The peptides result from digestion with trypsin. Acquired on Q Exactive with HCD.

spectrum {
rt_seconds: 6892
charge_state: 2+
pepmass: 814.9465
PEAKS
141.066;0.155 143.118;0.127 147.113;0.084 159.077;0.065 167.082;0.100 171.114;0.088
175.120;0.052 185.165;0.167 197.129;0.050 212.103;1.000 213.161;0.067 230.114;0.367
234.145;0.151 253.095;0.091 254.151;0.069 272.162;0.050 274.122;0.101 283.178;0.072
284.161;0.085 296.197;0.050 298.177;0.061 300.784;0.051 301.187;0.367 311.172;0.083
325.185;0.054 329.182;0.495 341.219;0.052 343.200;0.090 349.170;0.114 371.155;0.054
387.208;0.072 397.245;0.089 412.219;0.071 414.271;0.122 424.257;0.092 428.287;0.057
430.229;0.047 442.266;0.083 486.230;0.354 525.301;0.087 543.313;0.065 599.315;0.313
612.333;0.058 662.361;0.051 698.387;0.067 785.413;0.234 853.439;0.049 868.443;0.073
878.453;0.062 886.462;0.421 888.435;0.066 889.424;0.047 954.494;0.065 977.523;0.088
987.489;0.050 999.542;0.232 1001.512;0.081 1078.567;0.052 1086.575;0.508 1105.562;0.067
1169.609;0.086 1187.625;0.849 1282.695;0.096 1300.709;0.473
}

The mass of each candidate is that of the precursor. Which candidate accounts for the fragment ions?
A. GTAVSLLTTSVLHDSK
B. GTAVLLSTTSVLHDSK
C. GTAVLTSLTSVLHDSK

C. Matched fragment ions of the b and y series: 12 for A, 14 for B and 17 for C.

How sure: almost certain, 99%
Ions assigned:
- 212.103: b(3)-H2O
- 1187.625: y(11)
- 1086.575: y(10)
- 329.182: b(4)
- 1300.709: y(12)
- 886.462: y(8)
- 230.114: b(3)
- 301.187: a(4)
- 486.230: y(4)
- 599.315: y(5)
- 785.413: y(7)
- 999.542: y(9)
- 185.165: internal VL-CO
- 141.066: b(2)-H2O
- 234.145: y(2)
- 143.118: internal AV-CO
- 414.271: a(5)
- 349.170: y(3)
- 1282.695: y(12)-H2O
- 424.257: b(5)-H2O
- 253.095: internal HD
- 171.114: internal AV
- 525.301: b(6)-H2O
- 1169.609: y(11)-H2O
- 147.113: y(1)
- 311.172: b(4)-H2O
- 442.266: b(5)
- 254.151: internal TAV-H2O
- 213.161: internal VL
- 698.387: y(6)
- 159.077: b(2)
- 543.313: b(6)
- 612.333: b(7)-H2O
- 272.162: internal TAV